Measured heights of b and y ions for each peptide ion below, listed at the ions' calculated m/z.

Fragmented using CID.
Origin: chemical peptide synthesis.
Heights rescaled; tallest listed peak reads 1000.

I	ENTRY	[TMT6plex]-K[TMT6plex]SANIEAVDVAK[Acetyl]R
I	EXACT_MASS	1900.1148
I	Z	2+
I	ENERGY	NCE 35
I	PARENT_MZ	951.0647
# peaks
ion 345.224: 30 [y2]
ion 400.735: 20 [y7^2+]
ion 416.262: 20 [y3]
ion 515.330: 410 [y4]
ion 551.337: 50 [b6^2+]
ion 586.856: 50 [b7^2+]
ion 587.428: 160 [b1]
ion 614.338: 10 [y11^2+]
ion 630.357: 50 [y5]
ion 636.390: 80 [b8^2+]
ion 657.854: 20 [y12^2+]
ion 674.460: 150 [b2]
ion 693.903: 220 [b9^2+]
ion 729.425: 50 [y6]
ion 743.438: 60 [b10^2+]
ion 745.497: 120 [b3]
ion 778.956: 1000 [b11^2+]
ion 800.462: 240 [y7]
ion 859.540: 80 [b4]
ion 864.009: 100 [b12^2+]
ion 929.505: 230 [y8]
ion 972.624: 100 [b5]
ion 1042.589: 60 [y9]
ion 1101.667: 180 [b6]
ion 1156.632: 70 [y10]
ion 1172.704: 70 [b7]
ion 1227.669: 40 [y11]
ion 1271.772: 50 [b8]
ion 1314.701: 160 [y12]
ion 1386.799: 520 [b9]
ion 1485.868: 50 [b10]
ion 1556.905: 280 [b11]
ion 1727.010: 110 [b12]
$$$$

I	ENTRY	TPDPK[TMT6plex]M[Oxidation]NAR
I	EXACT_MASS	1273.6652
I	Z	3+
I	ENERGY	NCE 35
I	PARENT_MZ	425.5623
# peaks
ion 175.119: 26 [y1]
ion 199.108: 105 [b2]
ion 246.156: 26 [y2]
ion 314.135: 184 [b3]
ion 360.199: 118 [y3]
ion 384.726: 39 [b5^2+]
ion 411.187: 145 [b4]
ion 432.750: 39 [y5^2+]
ion 458.244: 13 [b6^2+]
ion 481.276: 1000 [y6^2+]
ion 507.234: 224 [y4]
ion 515.265: 66 [b7^2+]
ion 538.790: 632 [y7^2+]
ion 550.784: 26 [b8^2+]
ion 587.316: 184 [y8^2+]
$$$$

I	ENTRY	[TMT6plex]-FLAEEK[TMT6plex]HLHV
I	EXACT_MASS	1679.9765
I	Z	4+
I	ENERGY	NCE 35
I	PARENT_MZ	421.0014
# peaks
ion 253.148: 60 [y4^2+]
ion 255.145: 90 [y2]
ion 288.187: 110 [y5^3+]
ion 331.201: 120 [y6^3+]
ion 368.229: 170 [y3]
ion 374.215: 60 [y7^3+]
ion 377.239: 230 [b1]
ion 397.894: 140 [y8^3+]
ion 431.777: 120 [y5^2+]
ion 435.589: 10 [y9^3+]
ion 438.592: 140 [b7^3+]
ion 476.287: 110 [b8^3+]
ion 490.323: 450 [b2]
ion 496.298: 210 [y6^2+]
ion 505.288: 80 [y4]
ion 521.973: 1000 [b9^3+]
ion 561.360: 900 [b3]
ion 588.855: 160 [b6^2+]
ion 596.338: 250 [y8^2+]
ion 652.880: 10 [y9^2+]
ion 657.385: 50 [b7^2+]
ion 690.402: 120 [b4]
ion 713.927: 160 [b8^2+]
ion 819.445: 20 [b5]
$$$$

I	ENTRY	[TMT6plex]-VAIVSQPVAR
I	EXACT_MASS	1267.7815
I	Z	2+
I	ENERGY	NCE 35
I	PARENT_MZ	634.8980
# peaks
ion 246.156: 10 [y2]
ion 329.239: 440 [b1]
ion 400.276: 360 [b2]
ion 442.277: 160 [y4]
ion 513.360: 420 [b3]
ion 570.336: 60 [y5]
ion 612.428: 410 [b4]
ion 657.368: 260 [y6]
ion 699.460: 110 [b5]
ion 756.436: 510 [y7]
ion 827.519: 390 [b6]
ion 869.520: 400 [y8]
ion 924.572: 20 [b7]
ion 940.557: 1000 [y9]
ion 1023.640: 90 [b8]
ion 1094.677: 130 [b9]
$$$$

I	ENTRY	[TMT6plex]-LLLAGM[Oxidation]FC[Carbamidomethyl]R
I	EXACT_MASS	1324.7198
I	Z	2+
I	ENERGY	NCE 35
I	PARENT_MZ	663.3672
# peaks
ion 315.130: 310 [y4^2+]
ion 335.150: 40 [y2]
ion 343.254: 1000 [b1]
ion 456.338: 930 [b2]
ion 482.218: 110 [y3]
ion 569.422: 990 [b3]
ion 640.460: 780 [b4]
ion 686.275: 450 [y5]
ion 697.481: 190 [b5]
ion 757.312: 730 [y6]
ion 844.516: 290 [b6]
ion 870.396: 710 [y7]
ion 983.480: 890 [y8]
ion 991.585: 240 [b7]
ion 1151.615: 200 [b8]
$$$$

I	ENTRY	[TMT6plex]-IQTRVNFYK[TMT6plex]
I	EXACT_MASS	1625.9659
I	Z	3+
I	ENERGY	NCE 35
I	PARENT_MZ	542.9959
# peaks
ion 188.642: 40 [y1^2+]
ion 270.173: 20 [y2^2+]
ion 343.254: 390 [b1]
ion 364.734: 460 [b4^2+]
ion 376.276: 1000 [y1]
ion 400.729: 60 [y4^2+]
ion 414.269: 60 [b5^2+]
ion 471.313: 770 [b2]
ion 528.314: 780 [y6^2+]
ion 539.339: 50 [y2]
ion 544.824: 90 [b7^2+]
ion 572.361: 140 [b3]
ion 578.837: 120 [y7^2+]
ion 626.356: 210 [b8^2+]
ion 642.867: 440 [y8^2+]
ion 686.407: 590 [y3]
ion 728.462: 570 [b4]
ion 800.450: 340 [y4]
ion 827.530: 20 [b5]
ion 899.519: 210 [y5]
ion 941.573: 20 [b6]
ion 1055.620: 10 [y6]
ion 1088.641: 20 [b7]
ion 1251.705: 20 [b8]
$$$$

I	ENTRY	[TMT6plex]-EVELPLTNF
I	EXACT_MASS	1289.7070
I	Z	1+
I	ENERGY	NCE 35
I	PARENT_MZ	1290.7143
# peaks
ion 359.213: 20 [b1]
ion 458.281: 110 [b2]
ion 587.324: 640 [b3]
ion 591.314: 80 [y5]
ion 700.408: 1000 [b4]
ion 704.398: 40 [y6]
ion 797.461: 90 [b5]
ion 910.545: 280 [b6]
ion 932.509: 10 [y8]
ion 1011.592: 270 [b7]
ion 1125.635: 310 [b8]
$$$$

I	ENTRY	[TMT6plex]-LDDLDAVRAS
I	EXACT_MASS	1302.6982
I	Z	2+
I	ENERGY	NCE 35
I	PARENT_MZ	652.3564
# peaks
ion 333.188: 20 [y3]
ion 343.254: 70 [b1]
ion 432.257: 20 [y4]
ion 458.281: 290 [b2]
ion 503.294: 850 [y5]
ion 564.317: 540 [b8^2+]
ion 573.308: 780 [b3]
ion 599.835: 190 [b9^2+]
ion 618.321: 30 [y6]
ion 686.392: 60 [b4]
ion 731.405: 530 [y7]
ion 801.419: 1000 [b5]
ion 846.432: 230 [y8]
ion 872.456: 200 [b6]
ion 961.458: 90 [y9]
ion 971.525: 110 [b7]
$$$$

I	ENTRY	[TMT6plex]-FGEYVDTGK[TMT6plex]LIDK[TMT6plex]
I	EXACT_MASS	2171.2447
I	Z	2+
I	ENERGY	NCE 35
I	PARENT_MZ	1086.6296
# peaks
ion 376.276: 350 [y1]
ion 377.239: 90 [b1]
ion 434.260: 60 [b2]
ion 491.303: 90 [y2]
ion 563.303: 180 [b3]
ion 566.379: 30 [y6^2+]
ion 604.387: 50 [y3]
ion 616.903: 180 [y7^2+]
ion 674.416: 30 [y8^2+]
ion 717.471: 140 [y4]
ion 723.950: 20 [y9^2+]
ion 726.366: 200 [b4]
ion 728.398: 70 [b9^2+]
ion 784.940: 50 [b10^2+]
ion 805.482: 100 [y10^2+]
ion 825.434: 160 [b5]
ion 841.482: 390 [b11^2+]
ion 898.514: 1000 [y12^2+]
ion 898.995: 440 [b12^2+]
ion 940.461: 860 [b6]
ion 1041.509: 110 [b7]
ion 1074.729: 40 [y5]
ion 1098.531: 20 [b8]
ion 1131.750: 110 [y6]
ion 1232.798: 670 [y7]
ion 1347.825: 180 [y8]
ion 1446.893: 60 [y9]
ion 1455.788: 160 [b9]
ion 1568.872: 70 [b10]
ion 1609.957: 110 [y10]
ion 1681.957: 60 [b11]
ion 1796.021: 80 [y12]
ion 1796.984: 480 [b12]
$$$$

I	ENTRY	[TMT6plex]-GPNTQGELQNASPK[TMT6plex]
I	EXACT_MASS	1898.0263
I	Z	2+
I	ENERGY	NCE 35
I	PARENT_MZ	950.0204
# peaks
ion 287.192: 20 [b1]
ion 376.276: 160 [y1]
ion 384.244: 30 [b2]
ion 473.328: 1000 [y2]
ion 498.287: 80 [b3]
ion 560.361: 280 [y3]
ion 599.335: 110 [b4]
ion 631.398: 180 [y4]
ion 727.394: 220 [b5]
ion 745.441: 240 [y5]
ion 784.415: 60 [b6]
ion 806.928: 40 [y13^2+]
ion 873.499: 110 [y6]
ion 913.458: 360 [b7]
ion 986.583: 160 [y7]
ion 1026.542: 200 [b8]
ion 1115.626: 30 [y8]
ion 1154.600: 310 [b9]
ion 1172.647: 190 [y9]
ion 1268.643: 210 [b10]
ion 1300.706: 50 [y10]
ion 1339.680: 350 [b11]
ion 1401.754: 70 [y11]
ion 1426.712: 610 [b12]
ion 1523.765: 20 [b13]
ion 1612.849: 30 [y13]
$$$$

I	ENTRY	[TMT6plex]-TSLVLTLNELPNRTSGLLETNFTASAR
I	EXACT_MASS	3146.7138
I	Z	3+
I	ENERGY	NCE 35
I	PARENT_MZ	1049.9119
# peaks
ion 331.218: 29 [b1]
ion 333.188: 14 [y3]
ion 418.250: 57 [b2]
ion 531.334: 143 [b3]
ion 611.825: 29 [y11^2+]
ion 630.402: 229 [b4]
ion 652.341: 57 [y6]
ion 683.852: 43 [y13^2+]
ion 734.376: 29 [y14^2+]
ion 743.486: 171 [b5]
ion 766.384: 43 [y7]
ion 812.426: 57 [y15^2+]
ion 840.996: 57 [b13^2+]
ion 844.534: 200 [b6]
ion 867.432: 229 [y8]
ion 869.448: 71 [y16^2+]
ion 891.520: 43 [b14^2+]
ion 917.974: 286 [y17^2+]
ion 935.036: 86 [b15^2+]
ion 957.618: 143 [b7]
ion 963.547: 114 [b16^2+]
ion 974.516: 1000 [y18^2+]
ion 996.474: 414 [y9]
ion 1020.089: 100 [b17^2+]
ion 1039.037: 43 [y19^2+]
ion 1071.661: 86 [b8]
ion 1076.631: 114 [b18^2+]
ion 1096.059: 157 [y20^2+]
ion 1109.559: 86 [y10]
ion 1141.152: 143 [b19^2+]
ion 1152.601: 143 [y21^2+]
ion 1191.676: 71 [b20^2+]
ion 1200.704: 371 [b9]
ion 1203.125: 214 [y22^2+]
ion 1222.643: 71 [y11]
ion 1248.697: 86 [b21^2+]
ion 1259.667: 443 [y23^2+]
ion 1279.664: 71 [y12]
ion 1309.201: 428 [y24^2+]
ion 1313.788: 200 [b10]
ion 1322.231: 29 [b22^2+]
ion 1365.743: 257 [y25^2+]
ion 1366.696: 86 [y13]
ion 1372.755: 86 [b23^2+]
ion 1408.274: 57 [b24^2+]
ion 1409.259: 529 [y26^2+]
ion 1410.841: 43 [b11]
ion 1451.790: 100 [b25^2+]
ion 1467.744: 71 [y14]
ion 1487.308: 186 [b26^2+]
ion 1623.845: 29 [y15]
$$$$

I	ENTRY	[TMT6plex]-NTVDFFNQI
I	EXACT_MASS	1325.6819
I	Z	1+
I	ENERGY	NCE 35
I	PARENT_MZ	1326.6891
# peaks
ion 445.261: 70 [b2]
ion 544.329: 140 [b3]
ion 659.356: 1000 [b4]
ion 806.425: 460 [b5]
ion 953.493: 550 [b6]
ion 1067.536: 510 [b7]
ion 1195.594: 850 [b8]
$$$$

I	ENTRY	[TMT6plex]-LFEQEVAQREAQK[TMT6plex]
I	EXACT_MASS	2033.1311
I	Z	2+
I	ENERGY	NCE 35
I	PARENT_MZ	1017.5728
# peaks
ion 343.254: 280 [b1]
ion 376.276: 280 [y1]
ion 490.323: 290 [b2]
ion 504.334: 180 [y2]
ion 530.309: 10 [y7^2+]
ion 575.371: 430 [y3]
ion 579.843: 200 [y8^2+]
ion 619.365: 550 [b3]
ion 644.365: 30 [y9^2+]
ion 665.869: 40 [b9^2+]
ion 704.414: 340 [y4]
ion 708.394: 640 [y10^2+]
ion 730.391: 140 [b10^2+]
ion 747.424: 380 [b4]
ion 765.909: 120 [b11^2+]
ion 772.915: 60 [y11^2+]
ion 829.939: 480 [b12^2+]
ion 846.449: 330 [y12^2+]
ion 860.515: 320 [y5]
ion 876.466: 1000 [b5]
ion 975.535: 620 [b6]
ion 988.574: 720 [y6]
ion 1046.572: 340 [b7]
ion 1059.611: 680 [y7]
ion 1158.679: 720 [y8]
ion 1174.631: 250 [b8]
ion 1287.722: 310 [y9]
ion 1330.732: 180 [b9]
ion 1415.780: 400 [y10]
ion 1459.774: 320 [b10]
ion 1530.811: 160 [b11]
ion 1544.823: 250 [y11]
ion 1658.870: 310 [b12]
ion 1691.891: 340 [y12]
$$$$